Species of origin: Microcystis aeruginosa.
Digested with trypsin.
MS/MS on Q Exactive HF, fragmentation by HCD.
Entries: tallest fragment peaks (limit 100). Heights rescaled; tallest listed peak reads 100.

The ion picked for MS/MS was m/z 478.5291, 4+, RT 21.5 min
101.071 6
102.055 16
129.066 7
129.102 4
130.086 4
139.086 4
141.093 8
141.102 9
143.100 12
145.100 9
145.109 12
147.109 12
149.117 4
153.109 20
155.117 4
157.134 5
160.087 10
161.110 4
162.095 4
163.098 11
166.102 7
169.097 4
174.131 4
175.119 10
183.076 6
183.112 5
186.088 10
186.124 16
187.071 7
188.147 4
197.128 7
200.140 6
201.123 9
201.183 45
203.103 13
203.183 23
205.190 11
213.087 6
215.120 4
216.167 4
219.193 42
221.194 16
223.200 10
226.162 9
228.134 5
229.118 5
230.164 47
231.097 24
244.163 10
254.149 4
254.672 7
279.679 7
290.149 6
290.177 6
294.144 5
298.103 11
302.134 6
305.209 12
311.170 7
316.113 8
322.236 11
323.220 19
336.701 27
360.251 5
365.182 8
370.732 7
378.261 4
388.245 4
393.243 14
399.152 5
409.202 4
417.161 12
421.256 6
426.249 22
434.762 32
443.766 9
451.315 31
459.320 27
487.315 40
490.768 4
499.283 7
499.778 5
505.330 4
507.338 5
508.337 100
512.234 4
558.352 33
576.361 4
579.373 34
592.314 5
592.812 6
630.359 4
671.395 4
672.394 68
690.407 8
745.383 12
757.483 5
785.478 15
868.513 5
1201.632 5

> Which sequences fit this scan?
1. [+304.2054]-TVANLTEADLAGK[+304.2054] 0.98

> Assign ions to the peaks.
102.055	immonium E
226.162	y1^2
254.672	y2^2
298.103	internal EAD-H2O
302.134	internal TEA
305.209	whole tag
316.113	internal EAD
378.261	a1
417.161	internal TEAD
451.315	y1
487.315	b2-H2O
505.330	b2
508.337	y2
558.352	b3-H2O
576.361	b3
579.373	y3
672.394	b4-H2O
690.407	b4
785.478	b5-H2O
1201.632	b9-H2O

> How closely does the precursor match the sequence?
m/z (calc) = 478.5306; error = -3.2 ppm.

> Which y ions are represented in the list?
y1, y2 and y3.